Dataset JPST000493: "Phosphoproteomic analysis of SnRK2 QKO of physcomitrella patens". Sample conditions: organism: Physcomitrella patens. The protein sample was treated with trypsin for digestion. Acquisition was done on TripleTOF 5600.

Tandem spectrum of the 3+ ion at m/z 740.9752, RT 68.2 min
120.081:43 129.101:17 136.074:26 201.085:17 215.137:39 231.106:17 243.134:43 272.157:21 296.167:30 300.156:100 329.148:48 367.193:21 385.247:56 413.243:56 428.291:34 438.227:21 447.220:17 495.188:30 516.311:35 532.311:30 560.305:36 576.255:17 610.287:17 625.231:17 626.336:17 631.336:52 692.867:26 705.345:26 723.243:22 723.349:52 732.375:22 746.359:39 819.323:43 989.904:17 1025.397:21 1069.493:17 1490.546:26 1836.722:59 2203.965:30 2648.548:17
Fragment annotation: 516.311 -> y4+, 631.336 -> y5+ +D, 746.359 -> y6+ +D, 1836.722 -> y13+, 989.904 -> y15++ +AA, 243.134 -> b2+ +EL, 367.193 -> b4-H2O+, 438.227 -> b5-H2O+, 215.137 -> a2+, 120.081 -> immonium F, 136.074 -> immonium Y
Top hit: ELAAAEFDGYC(+305.07)DDELVR
Assignment confidence: 35%